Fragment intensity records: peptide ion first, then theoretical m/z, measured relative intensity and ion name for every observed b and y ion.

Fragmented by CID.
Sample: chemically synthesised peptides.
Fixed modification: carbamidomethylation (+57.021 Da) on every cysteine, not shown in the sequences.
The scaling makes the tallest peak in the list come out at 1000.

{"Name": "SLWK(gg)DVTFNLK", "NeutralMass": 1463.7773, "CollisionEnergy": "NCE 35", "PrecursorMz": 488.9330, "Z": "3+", "mass_to_charge": [201.123,311.682,361.216,372.687,387.203,422.222,472.745,521.308,539.798,622.356,629.341,632.838,721.424,744.367,843.436], "ab": [90,40,20,10,20,130,50,70,40,180,10,1000,10,20,10], "label": ["b_2","y_5^2+","y_6^2+","b_5^2+","b_3","b_6^2+","b_7^2+","y_4","y_8^2+","y_5","b_4","y_9^2+","y_6","b_5","b_6"]}

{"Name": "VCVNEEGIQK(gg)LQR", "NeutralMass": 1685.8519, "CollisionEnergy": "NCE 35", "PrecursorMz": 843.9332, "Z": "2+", "mass_to_charge": [260.106,303.178,359.175,416.262,450.275,473.218,543.307,602.260,658.399,664.849,714.384,731.303,756.877,786.458,788.324,794.399,899.542,901.408,956.564,1029.467,1085.606,1214.649,1271.605,1328.692,1384.689,1427.760,1512.748], "ab": [50,80,210,270,20,50,10,120,260,130,310,110,20,1000,50,210,90,90,580,100,370,160,60,290,90,80,150], "label": ["b_2","y_2","b_3","y_3","y_6^2+","b_4","y_8^2+","b_5","y_4","y_10^2+","y_11^2+","b_6","b_12^2+","y_5","b_7","y_12^2+","y_6","b_8","y_7","b_9","y_8","y_9","b_10","y_10","b_11","y_11","b_12"]}

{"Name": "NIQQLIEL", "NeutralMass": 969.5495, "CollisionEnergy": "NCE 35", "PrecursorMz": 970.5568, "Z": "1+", "mass_to_charge": [356.193,374.229,484.251,487.313,597.336,839.462], "ab": [241,185,352,185,315,1000], "label": ["b_3","y_3","b_4","y_4","b_5","b_7"]}

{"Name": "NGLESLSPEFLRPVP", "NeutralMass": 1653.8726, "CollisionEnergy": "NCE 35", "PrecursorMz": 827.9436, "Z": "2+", "mass_to_charge": [312.192,468.293,501.230,581.377,672.351,685.869,701.346,720.878,728.445,742.411,770.412,770.922,927.442,954.541,1074.510,1154.657,1187.594,1343.695,1539.817], "ab": [20,170,40,70,10,30,270,400,40,60,660,250,20,1000,40,120,90,140,20], "label": ["y_3","y_4","b_5","y_5","b_12^2+","y_12^2+","b_7","b_13^2+","y_6","y_13^2+","b_14^2+","y_14^2+","b_9","y_8","b_10","y_10","b_11","b_12","b_14"]}

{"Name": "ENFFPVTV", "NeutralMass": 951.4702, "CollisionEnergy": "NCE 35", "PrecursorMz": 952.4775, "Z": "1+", "mass_to_charge": [391.161,415.255,538.230,562.324,635.282,709.392,734.351,835.398], "ab": [40,1000,120,230,40,90,350,770], "label": ["b_3","y_4","b_4","y_5","b_5","y_6","b_6","b_7"]}

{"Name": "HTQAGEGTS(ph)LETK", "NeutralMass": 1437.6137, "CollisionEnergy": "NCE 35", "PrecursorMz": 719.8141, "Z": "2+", "mass_to_charge": [239.114,248.160,312.640,341.151,367.172,377.203,391.675,408.181,438.210,472.702,475.174,490.287,495.231,501.213,531.716,536.732,596.238,624.274,646.761,651.285,657.286,681.295,758.333,782.343,815.355,944.397,949.341,1001.419,1062.425,1072.456,1191.468,1200.514,1292.516,1301.562], "ab": [890,1000,60,90,220,250,40,50,620,90,50,820,190,60,30,130,260,940,300,610,400,240,190,370,580,80,110,680,90,770,700,110,110,170], "label": ["b_2","y_2","b_6^2+","b_7^2+","b_3","y_3","b_8^2+","y_7^2+","b_4","y_8^2+","b_9^2+","y_4","b_5","y_9^2+","b_10^2+","y_10^2+","b_11^2+","b_6","b_12^2+","y_12^2+","y_5","b_7","y_6","b_8","y_7","y_8","b_9","y_9","b_10","y_10","b_11","y_11","b_12","y_12"]}

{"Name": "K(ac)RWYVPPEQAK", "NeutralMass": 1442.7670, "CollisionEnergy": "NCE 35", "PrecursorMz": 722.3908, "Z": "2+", "mass_to_charge": [327.214,346.208,436.742,475.251,572.304,613.819,637.338,649.338,669.357,676.357,768.425,775.425,872.478,1098.573,1117.568,1226.632,1297.669], "ab": [10,20,10,10,50,20,10,60,750,70,100,1000,50,150,30,100,100], "label": ["b_2","y_3","b_6^2+","y_4","y_5","b_9^2+","y_10^2+","b_10^2+","y_6","b_4","y_7","b_5","b_6","b_8","y_9","b_9","b_10"]}

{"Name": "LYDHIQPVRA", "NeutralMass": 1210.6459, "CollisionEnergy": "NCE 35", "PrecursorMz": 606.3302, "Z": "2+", "mass_to_charge": [246.156,277.155,345.224,385.695,392.182,410.743,442.277,468.257,483.756,529.241,549.788,561.806,570.336,642.325,683.420,770.383,820.479,867.436,935.506,966.504], "ab": [160,30,150,50,40,240,580,430,40,250,180,1000,660,430,130,330,100,90,50,110], "label": ["y_2","b_2","y_3","b_6^2+","b_3","y_7^2+","y_4","y_8^2+","b_8^2+","b_4","y_9^2+","b_9^2+","y_5","b_5","y_6","b_6","y_7","b_7","y_8","b_8"]}

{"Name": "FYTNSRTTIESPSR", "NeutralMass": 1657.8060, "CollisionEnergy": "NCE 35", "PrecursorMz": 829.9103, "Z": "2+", "mass_to_charge": [311.139,359.204,412.187,446.236,523.783,542.775,567.299,575.278,607.296,624.321,674.844,688.362,742.854,756.376,769.363,789.410,870.410,890.458,971.458,1084.542,1213.585,1300.617,1484.702], "ab": [46,80,34,931,23,11,57,138,11,34,57,103,11,23,126,161,23,253,46,103,1000,172,80], "label": ["b_2","y_3","b_3","y_4","y_9^2+","b_9^2+","y_10^2+","y_5","b_10^2+","y_11^2+","y_12^2+","y_6","b_13^2+","y_13^2+","b_6","y_7","b_7","y_8","b_8","b_9","b_10","b_11","b_13"]}

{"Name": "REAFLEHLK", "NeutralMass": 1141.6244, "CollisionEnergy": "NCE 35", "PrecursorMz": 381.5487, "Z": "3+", "mass_to_charge": [147.113,199.132,252.632,260.197,263.653,286.151,309.174,320.195,357.188,373.695,393.729,397.256,429.248,442.225,493.769,498.767,504.257,526.298,617.341,639.382,746.383,786.451,883.442], "ab": [70,70,20,110,30,50,20,210,590,20,40,210,30,420,10,160,1000,680,160,290,100,10,10], "label": ["y_1","y_3^2+","b_4^2+","y_2","y_4^2+","b_2","b_5^2+","y_5^2+","b_3","b_6^2+","y_6^2+","y_3","y_7^2+","b_7^2+","y_8^2+","b_8^2+","b_4","y_4","b_5","y_5","b_6","y_6","b_7"]}

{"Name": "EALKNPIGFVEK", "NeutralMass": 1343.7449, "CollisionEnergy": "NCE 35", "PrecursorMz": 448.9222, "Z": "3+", "mass_to_charge": [290.160,327.184,375.224,383.727,395.229,516.298,522.292,572.840,579.314], "ab": [30,10,220,40,50,30,30,30,1000], "label": ["y_5^2+","b_6^2+","y_3","b_7^2+","y_7^2+","y_9^2+","y_4","y_10^2+","y_5"]}